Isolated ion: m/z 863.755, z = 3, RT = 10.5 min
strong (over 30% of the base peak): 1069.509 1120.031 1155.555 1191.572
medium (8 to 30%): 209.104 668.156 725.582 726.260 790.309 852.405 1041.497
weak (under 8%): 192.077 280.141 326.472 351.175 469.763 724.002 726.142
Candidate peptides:
  AHAATGPGASGAGNAHAERDSSLASVAR (0.60)
  anything else (0.40)
Precursor neutral mass: 2588.243 Da
Peak annotations: 1120.031 is y_24(2+) | 1069.509 is y_23(2+) | 1155.555 is y_25(2+) | 1191.572 is b_15 | 209.104 is b_2 | 280.141 is b_3 | 351.175 is b_4

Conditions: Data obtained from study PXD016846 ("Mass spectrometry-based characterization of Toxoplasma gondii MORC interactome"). The study covers Toxoplasma gondii RH and Toxoplasma gondii PRU. Sample details: genotype: HA-Flag-tagged MORC, ku80 knockout; material: parasite cell extract, affinity purified eluate gel band; treatment: anti-FLAG pull-down of MORC. The proteins were cleaved with trypsin.